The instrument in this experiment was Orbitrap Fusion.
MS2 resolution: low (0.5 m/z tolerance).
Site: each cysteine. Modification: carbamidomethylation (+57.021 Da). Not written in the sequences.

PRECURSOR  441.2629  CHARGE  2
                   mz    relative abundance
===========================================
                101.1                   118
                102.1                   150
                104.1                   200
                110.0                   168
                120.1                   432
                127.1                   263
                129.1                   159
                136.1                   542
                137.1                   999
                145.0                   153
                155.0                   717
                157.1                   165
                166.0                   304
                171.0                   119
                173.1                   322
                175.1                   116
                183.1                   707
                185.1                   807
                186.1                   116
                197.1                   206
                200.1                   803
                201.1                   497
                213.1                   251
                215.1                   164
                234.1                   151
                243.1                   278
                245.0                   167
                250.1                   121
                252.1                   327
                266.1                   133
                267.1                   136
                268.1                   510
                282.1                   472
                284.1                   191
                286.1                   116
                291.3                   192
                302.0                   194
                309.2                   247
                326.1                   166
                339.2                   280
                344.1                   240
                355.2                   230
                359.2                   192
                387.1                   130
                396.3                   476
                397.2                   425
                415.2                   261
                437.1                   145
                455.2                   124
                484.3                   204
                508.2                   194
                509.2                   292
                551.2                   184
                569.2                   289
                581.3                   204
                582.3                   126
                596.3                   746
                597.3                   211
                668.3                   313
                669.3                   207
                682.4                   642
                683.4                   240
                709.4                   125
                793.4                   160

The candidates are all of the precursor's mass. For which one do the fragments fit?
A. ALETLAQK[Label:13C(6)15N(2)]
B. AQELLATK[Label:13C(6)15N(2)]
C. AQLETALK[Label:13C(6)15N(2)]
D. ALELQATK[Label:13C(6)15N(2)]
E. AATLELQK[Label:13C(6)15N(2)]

Result: C, AQLETALK[Label:13C(6)15N(2)]. b and y ion matches: 4 for A, 3 for B, 6 for C, 3 for D and 2 for E.

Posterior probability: 99%
Matched peaks:
ion	m/z
y(1)+	155.0
y(2)+	268.1
y(3)+	339.2
y(5)+	569.2
y(6)+	682.4
b(2)+	200.1
y(1)-H2O+	137.1
y(2)-H2O+	250.1
y(7)-NH3+	793.4
b(2)-NH3+	183.1
b(7)-H2O+	709.4
y(6)+ 13C	683.4